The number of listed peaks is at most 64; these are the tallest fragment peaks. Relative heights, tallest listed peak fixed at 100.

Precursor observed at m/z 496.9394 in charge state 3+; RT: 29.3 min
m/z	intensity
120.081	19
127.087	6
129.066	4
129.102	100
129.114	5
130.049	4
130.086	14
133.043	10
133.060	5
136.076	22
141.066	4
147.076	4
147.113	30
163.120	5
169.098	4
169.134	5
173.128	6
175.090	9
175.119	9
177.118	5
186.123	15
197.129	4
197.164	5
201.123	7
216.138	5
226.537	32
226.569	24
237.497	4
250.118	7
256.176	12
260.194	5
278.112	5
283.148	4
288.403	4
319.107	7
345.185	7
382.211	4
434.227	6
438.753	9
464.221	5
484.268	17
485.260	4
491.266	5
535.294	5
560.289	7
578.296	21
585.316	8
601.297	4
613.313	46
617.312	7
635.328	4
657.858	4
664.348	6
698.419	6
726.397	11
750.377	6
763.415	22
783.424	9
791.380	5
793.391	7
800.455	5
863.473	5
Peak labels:
mz,ion
120.081,b2-NH3++
129.102,y1-H2O
129.114,a1
130.086,y1-NH3
133.043,immonium C(cam)
147.113,y1
169.134,internal VP-CO
177.118,b3++
186.123,internal GK
197.129,internal VP
256.176,b2
260.194,y2
319.107,internal GTC(cam)
345.185,y6-NH3++
382.211,y7++
438.753,y8++
484.268,b4
491.266,precursor-NH3+++
535.294,b10++
560.289,y5-H2O
578.296,y5
585.316,a5
613.313,b5
617.312,y11++
657.858,y12-H2O++
726.397,b6
763.415,y7
783.424,b7
Top candidate: RVPMELGKGTC(cam)IK
Chance of being right: 99%
Mods: carbamidomethylation on C11 | Elemental formula: C63H113N19O18S2 | Precursor error: +0.8 ppm | Share of listed intensity explained: 63% | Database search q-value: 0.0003 | From protein: M42 family peptidase (CBS1_07220, A0AAE5XCM4) | Species: Fervidobacterium changbaicum

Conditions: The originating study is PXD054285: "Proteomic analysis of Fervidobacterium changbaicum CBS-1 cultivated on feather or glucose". Organism: Fervidobacterium changbaicum. Comparative shotgun proteomics of the thermophilic bacterium Fervidobacterium changbaicum CBS-1 grown anaerobically on chicken feather or glucose as sole carbon source. Cellular proteome and exoproteome were analysed to find enzymes involved in feather keratin degradation. The sample: strain: CBS-1; genome: CP026721. The peptides come from proteins digested with trypsin. Which instrument? Orbitrap Exploris 480.